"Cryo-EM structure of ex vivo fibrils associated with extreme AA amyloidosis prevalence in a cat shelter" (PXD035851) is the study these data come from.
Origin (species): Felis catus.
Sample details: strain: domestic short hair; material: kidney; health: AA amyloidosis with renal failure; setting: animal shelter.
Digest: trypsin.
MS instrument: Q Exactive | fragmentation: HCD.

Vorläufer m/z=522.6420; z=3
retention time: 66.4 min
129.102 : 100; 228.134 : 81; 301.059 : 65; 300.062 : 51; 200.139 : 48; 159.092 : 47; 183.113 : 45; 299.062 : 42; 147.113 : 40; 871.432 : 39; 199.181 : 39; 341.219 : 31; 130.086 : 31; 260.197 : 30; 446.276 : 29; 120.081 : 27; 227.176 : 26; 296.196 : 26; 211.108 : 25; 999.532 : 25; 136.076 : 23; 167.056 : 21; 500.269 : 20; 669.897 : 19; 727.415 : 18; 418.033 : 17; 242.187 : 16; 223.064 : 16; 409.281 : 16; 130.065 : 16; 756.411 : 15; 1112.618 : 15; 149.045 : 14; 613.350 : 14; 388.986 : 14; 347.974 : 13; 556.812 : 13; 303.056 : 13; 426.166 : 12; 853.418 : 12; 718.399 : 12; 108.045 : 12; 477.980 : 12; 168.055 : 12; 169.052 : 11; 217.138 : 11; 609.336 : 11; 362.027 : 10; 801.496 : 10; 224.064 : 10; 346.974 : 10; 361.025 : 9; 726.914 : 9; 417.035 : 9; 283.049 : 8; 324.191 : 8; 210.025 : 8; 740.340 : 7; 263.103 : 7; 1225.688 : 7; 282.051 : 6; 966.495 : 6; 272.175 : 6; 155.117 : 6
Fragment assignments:
  120.081 immonium F
  129.102 y1-H2O
  130.086 y1-NH3
  136.076 immonium Y
  147.113 y1
  159.092 immonium W
  199.181 int(LL-CO)
  200.139 a2
  211.108 b2-NH3
  227.176 int(LL)
  228.134 b2
  242.187 y2-H2O
  260.197 y2
  263.103 int(DF)
  324.191 b3-NH3
  341.219 b3
  426.166 int(DFY)
  446.276 y3
  500.269 y7²⁺
  556.812 y8²⁺
  609.336 y4
  613.350 y9²⁺
  669.897 y10²⁺
  718.399 y11-NH3²⁺
  726.914 y11²⁺
  756.411 y5
  853.418 y6-H2O
  871.432 y6
  999.532 y7
  1112.618 y8
  1225.688 y9
Proposed sequence: LNLLLKDFYWLK 99%
Mods: none
Theoretical neutral mass: 1564.9017 Da
Error: +1.6 ppm
Intensity explained: 60%
Cleavages seen: 11 of 11
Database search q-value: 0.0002
Source protein: FMN hydroxy acid dehydrogenase domain-containing protein (HAO2, A0ABI8A0E3)
Residues: 177-188
Residues whose order the peaks leave open: none